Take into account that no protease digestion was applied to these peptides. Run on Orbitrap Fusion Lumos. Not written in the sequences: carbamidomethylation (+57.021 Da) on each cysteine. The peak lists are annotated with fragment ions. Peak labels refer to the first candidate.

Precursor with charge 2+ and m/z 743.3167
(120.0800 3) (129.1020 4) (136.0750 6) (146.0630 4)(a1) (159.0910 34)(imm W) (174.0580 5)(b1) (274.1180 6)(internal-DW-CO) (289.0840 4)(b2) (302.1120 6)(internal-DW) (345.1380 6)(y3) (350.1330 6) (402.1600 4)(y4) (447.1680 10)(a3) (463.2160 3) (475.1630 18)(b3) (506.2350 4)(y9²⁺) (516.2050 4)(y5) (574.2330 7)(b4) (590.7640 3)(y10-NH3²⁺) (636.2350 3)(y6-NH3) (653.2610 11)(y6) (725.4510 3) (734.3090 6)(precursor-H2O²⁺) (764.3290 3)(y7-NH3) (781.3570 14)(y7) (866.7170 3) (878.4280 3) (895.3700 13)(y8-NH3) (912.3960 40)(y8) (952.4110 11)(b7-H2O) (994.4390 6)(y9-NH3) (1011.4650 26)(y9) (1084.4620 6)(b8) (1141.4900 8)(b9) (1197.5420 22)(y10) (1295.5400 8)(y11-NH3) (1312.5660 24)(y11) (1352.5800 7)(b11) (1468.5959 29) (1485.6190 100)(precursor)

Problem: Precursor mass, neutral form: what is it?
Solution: 1484.619 Da, i.e. (m/z − 1.00728) × 2.

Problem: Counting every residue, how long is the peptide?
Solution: Its length is 12 residues.

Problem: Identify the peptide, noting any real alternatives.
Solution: (ac)-MDWVMKHNGPND (99%)

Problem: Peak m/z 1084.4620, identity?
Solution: The peak at m/z 1084.4620 comes from b8, that is, the first 8 residues (MDWVMKHN), charge 1+.

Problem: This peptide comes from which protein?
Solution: Heterogeneous nuclear ribonucleoprotein H3 (HNRNPH3, P31942, Homo sapiens), residues 1 to 12.

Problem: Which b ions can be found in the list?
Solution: b1, b2, b3, b4, b8, b9 and b11.